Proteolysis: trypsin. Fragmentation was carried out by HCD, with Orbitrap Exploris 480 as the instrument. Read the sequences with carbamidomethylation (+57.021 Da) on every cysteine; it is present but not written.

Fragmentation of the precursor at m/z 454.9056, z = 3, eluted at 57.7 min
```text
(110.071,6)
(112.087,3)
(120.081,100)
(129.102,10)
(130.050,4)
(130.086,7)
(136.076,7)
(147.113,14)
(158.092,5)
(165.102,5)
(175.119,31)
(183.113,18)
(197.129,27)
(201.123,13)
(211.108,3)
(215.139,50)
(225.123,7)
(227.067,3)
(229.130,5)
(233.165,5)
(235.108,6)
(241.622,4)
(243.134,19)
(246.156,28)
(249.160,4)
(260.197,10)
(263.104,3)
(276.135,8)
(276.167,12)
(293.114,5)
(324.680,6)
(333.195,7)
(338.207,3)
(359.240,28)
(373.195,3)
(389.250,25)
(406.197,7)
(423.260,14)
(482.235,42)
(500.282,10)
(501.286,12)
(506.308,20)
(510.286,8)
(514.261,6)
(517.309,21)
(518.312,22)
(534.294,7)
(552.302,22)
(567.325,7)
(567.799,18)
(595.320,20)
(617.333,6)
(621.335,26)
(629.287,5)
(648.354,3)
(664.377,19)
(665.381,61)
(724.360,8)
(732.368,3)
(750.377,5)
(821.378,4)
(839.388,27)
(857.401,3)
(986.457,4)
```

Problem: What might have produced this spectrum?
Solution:
- EVDRLEDFIAR (prob. 0.99)

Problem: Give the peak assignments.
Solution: 112.087 (R-NH3 immonium); 120.081 (F immonium); 158.092 (y1-NH3); 175.119 (y1); 201.123 (a2); 211.108 (b2-H2O); 215.139 (internal LE-CO); 225.123 (internal LE-H2O); 229.130 (y2-NH3); 235.108 (internal DF-CO); 241.622 (b4-H2O²⁺); 243.134 (internal LE); 246.156 (y2); 263.104 (internal DF); 359.240 (y3); 482.235 (b4-H2O); 506.308 (y4); 510.286 (y8²⁺); 514.261 (internal DRLE); 567.799 (y9²⁺); 595.320 (b5-H2O); 617.333 (y10²⁺); 621.335 (y5); 724.360 (b6-H2O); 732.368 (y6-H2O); 750.377 (y6); 839.388 (b7-H2O); 857.401 (b7); 986.457 (b8-H2O)